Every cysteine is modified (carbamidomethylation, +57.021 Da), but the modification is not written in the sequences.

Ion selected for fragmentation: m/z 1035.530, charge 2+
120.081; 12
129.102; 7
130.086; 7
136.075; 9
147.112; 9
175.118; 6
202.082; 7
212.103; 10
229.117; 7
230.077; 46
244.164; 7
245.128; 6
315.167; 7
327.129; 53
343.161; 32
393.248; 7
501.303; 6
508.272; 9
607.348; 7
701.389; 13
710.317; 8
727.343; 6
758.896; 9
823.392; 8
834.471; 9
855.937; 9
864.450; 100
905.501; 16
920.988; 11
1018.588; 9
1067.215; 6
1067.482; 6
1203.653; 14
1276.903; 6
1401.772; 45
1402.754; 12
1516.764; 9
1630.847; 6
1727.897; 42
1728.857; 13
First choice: NDIPNDPTGQLANIVDFVK
Estimated confidence: near certain
Other candidates: -
Modified residues: none | Share of listed intensity explained: 83% | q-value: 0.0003 | Measured neutral mass: 2069.045 Da
Peak labels: immonium F 120.081, y1-H2O 129.102, y1-NH3 130.086, y1 147.112, a2 202.082, internal-PN 212.103, internal-DI 229.117, b2 230.077, a3 315.167, internal-PND 327.129, b3 343.161, y3 393.248, y4 508.272, y5 607.348, y13++ 701.389, y14++ 758.896, y7 834.471, y16-NH3++ 855.937, y16++ 864.450, y8 905.501, y17++ 920.988, y9 1018.588, y11 1203.653, y13 1401.772, y15 1630.847, y16 1727.897

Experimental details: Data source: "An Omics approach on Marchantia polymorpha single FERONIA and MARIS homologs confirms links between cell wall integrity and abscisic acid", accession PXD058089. The sample analysed here came from Marchantia polymorpha. Sample conditions: run type: fraction series; material: thallus with rhizoids; pooled conditions: Tak-1, Tak-2, Mpfer-1, Mpmri-1; extract: strong cation exchange fractionation; fraction: SCX fraction 5. Enzyme: trypsin. Instrument: Q Exactive Plus; fragmentation: HCD.